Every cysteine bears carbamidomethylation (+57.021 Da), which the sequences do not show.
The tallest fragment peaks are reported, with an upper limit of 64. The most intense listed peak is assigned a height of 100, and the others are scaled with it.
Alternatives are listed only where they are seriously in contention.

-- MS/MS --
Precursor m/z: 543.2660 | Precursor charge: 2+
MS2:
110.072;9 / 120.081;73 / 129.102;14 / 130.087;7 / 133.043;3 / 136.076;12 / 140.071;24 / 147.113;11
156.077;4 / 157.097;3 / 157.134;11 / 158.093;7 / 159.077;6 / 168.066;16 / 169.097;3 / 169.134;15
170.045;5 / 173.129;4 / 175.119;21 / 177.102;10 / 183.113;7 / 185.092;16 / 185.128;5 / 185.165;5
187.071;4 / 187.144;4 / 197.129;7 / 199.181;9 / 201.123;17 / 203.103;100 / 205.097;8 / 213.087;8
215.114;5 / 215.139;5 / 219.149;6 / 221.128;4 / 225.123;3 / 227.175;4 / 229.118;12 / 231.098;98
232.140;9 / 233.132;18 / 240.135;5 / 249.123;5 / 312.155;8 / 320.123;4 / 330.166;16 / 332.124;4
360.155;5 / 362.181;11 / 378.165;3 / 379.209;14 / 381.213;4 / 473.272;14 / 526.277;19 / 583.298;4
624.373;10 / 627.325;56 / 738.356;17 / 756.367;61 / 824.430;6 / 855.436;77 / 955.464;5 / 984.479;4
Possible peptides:
* TEVETFFGR - 99%
Elemental formula: C49H72N12O16; Theoretical neutral mass: 1084.5189 Da; Mass error: -1.4 ppm; Explained intensity: 69%; Bond coverage: 8 of 8; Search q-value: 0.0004; Protein match: Zinc finger protein 91 isoform X1 (LOC118278924, A0A9R0DHW4); Residues: 6-14; Species: Spodoptera frugiperda; Neutral mass: 1084.517 Da; Order not fixed by the main ion series: none
Annotation: 175.119 = y1 | 232.140 = y2 | 379.209 = y3 | 526.277 = y4 | 627.325 = y5 | 756.367 = y6 | 855.436 = y7 | 984.479 = y8 | 231.098 = b2 | 330.166 = b3 | 158.093 = y1-NH3 | 215.114 = y2-NH3 | 362.181 = y3-NH3 | 738.356 = y6-H2O | 213.087 = b2-H2O | 312.155 = b3-H2O | 203.103 = a2 | 177.102 = int. FG-CO | 201.123 = int. EV-CO | 205.097 = int. FG | 221.128 = int. TF-CO | 229.118 = int. EV | 249.123 = int. TF | 360.155 = int. ETF-H2O | 378.165 = int. ETF | 120.081 = imm(F)

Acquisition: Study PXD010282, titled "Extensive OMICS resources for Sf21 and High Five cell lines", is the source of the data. Species listed for the study: Spodoptera frugiperda and Trichoplusia ni. Sample details: strain: Sf21; material: cells; extract: tryptic peptides, high pH reversed-phase prefractionated; method: MaxQuant Andromeda peak list, HCD FTMS. enzyme=trypsin. Fragments with a clear isotope pattern were recalculated as singly charged ions.